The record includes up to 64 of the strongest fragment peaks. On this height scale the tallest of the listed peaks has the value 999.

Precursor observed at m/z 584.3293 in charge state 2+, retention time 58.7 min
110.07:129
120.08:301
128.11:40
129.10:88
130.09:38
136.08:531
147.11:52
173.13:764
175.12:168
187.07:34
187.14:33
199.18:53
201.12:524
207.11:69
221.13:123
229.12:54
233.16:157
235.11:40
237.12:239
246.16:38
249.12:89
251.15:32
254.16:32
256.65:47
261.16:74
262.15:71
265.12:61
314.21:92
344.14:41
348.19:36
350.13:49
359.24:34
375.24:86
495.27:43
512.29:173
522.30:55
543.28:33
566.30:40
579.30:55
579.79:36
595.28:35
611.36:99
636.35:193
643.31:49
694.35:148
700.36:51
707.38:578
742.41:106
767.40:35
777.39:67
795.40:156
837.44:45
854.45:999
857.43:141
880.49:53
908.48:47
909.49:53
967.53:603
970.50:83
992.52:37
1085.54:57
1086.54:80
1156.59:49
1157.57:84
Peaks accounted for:
mz,ion
175.12,y1
246.16,y2
359.24,y3
522.30,y4
636.35,y5
707.38,y6
854.45,y7
967.53,y8
201.12,b2
314.21,b3
173.13,a2
233.16,internal IF-28
261.16,internal IF
348.19,internal YIA
120.08,immonium F
136.08,immonium Y
Proposed sequence: SIIFANYIAR (almost certain, 99%)
Modified residues: none | Elemental formula: C55H86N14O14 | Calculated monoisotopic mass: 1166.6448 Da | Error: -0.6 ppm | Backbone bonds with an ion: 8 of 9
Another precursor seems to contribute: VPRPEDTLTYADLDMVHLSR, charge 4, m/z 582.80; its peaks: y2 262.15, y3 375.24, y4 512.29, y5 611.36, b6 694.35, b7 795.40, y7 857.43, b8 908.48, y9 1085.54

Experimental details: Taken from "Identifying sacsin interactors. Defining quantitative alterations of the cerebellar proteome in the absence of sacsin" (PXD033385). The study covers Homo sapiens and Mus musculus. Recorded for this sample: strain: C57BL/6; material: cerebellum; genotype: wild type; extract: whole tissue lysate (8 M urea); method: Orbitrap Exploris 480. Enzyme: trypsin. The peptide ions were fragmented by HCD.